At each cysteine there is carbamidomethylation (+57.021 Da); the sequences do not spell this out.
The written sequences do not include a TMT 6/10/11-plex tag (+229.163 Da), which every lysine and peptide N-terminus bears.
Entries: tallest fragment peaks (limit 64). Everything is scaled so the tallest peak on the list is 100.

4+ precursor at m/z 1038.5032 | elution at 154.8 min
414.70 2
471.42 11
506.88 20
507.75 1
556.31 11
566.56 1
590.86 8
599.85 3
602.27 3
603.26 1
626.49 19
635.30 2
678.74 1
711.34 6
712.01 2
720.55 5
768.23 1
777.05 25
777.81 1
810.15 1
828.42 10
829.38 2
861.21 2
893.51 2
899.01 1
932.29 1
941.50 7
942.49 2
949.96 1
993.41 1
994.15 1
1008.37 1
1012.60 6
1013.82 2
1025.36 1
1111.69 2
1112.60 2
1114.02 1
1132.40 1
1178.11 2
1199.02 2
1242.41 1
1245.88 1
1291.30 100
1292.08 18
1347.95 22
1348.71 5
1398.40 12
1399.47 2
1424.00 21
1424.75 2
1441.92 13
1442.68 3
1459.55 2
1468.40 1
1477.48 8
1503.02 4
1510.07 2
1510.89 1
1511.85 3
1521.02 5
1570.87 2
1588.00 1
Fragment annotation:
1291.30: y(23)^2+
1347.95: y(24)^2+ +I
1398.40: y(25)^2+ +T
1441.92: y(26)^2+ +S
1477.48: y(27)^2+ +A
1521.02: y(28)^2+ +S
602.27: b(3) +EEN
828.42: b(5) +PE
414.70: b(5)^2+
941.50: b(6) +I
471.42: b(6)^2+
1012.60: b(7) +A
506.88: b(7)^2+
1111.69: b(8) +V
556.31: b(8)^2+
599.85: b(9)^2+ +S
1511.85: y(28)-18^2+
603.26: b(3) iso1
829.38: b(5) iso1
942.49: b(6) iso1
Proposed peptide: EENPEIAVSASTIPEQIQSLSVHDSQGPPNANEDYR
Confidence in the match: 99%
Mods: only the fixed ones | Explained intensity: 60% | Cleavages seen: 10 of 35 | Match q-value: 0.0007 | Precursor neutral mass: 4149.984 Da | Order not fixed by the main ion series: E1-N3, P4-E5, P14-R36

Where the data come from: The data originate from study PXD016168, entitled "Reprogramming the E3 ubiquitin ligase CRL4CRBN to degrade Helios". Sample source (organism): Homo sapiens. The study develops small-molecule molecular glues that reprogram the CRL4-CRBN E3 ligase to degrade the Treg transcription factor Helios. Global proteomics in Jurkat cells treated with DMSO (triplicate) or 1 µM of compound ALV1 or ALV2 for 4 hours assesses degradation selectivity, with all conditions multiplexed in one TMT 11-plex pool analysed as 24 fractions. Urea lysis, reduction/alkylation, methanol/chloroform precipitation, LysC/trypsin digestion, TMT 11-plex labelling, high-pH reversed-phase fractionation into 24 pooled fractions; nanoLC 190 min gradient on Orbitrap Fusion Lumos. Protease for the digest: trypsin. Acquired on Orbitrap Fusion Lumos with CID. MS2 resolution: low (0.5 m/z tolerance).